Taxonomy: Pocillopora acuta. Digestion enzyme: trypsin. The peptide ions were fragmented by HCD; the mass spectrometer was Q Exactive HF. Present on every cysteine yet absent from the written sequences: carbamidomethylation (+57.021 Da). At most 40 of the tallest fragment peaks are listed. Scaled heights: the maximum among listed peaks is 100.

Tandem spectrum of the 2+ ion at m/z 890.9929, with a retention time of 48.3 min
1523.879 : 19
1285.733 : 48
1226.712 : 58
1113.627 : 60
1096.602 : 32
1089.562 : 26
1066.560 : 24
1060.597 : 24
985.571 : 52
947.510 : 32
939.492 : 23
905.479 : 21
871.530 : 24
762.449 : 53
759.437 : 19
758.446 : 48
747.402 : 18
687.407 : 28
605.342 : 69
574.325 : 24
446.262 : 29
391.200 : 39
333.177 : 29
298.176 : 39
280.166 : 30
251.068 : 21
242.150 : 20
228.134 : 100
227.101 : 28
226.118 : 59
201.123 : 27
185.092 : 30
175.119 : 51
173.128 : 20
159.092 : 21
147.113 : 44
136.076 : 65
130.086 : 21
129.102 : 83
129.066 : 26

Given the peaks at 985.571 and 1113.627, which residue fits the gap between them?
Difference 128.056, in line with glutamine (Q) (residue mass 128.059).

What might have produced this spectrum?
{"GAEPSLLQNLALQLADK": "99%"}

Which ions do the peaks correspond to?
228.134 NL internal, 129.102 y1-H2O+, 605.342 y11-NH3++, 1113.627 y10+, 1226.712 y11+, 762.449 y14++, 985.571 y9+, 758.446 y7+, 147.113 y1+, 298.176 PSL internal, 1096.602 y10-NH3+, 185.092 PS internal, 280.166 PSL-H2O internal, 333.177 y3+, 446.262 y4+, 687.407 y6+, 227.101 EP internal, 201.123 SL internal, 129.066 b2+, 871.530 y8+, 574.325 y5+, 130.086 y1-NH3+, 242.150 LQ internal, 173.128 SL-CO internal, 1523.879 y14+

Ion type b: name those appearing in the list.
b2.

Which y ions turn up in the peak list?
y1, y3, y4, y5, y6, y7, y8, y9, y10, y11 and y14.

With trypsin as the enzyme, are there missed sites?
No missed sites.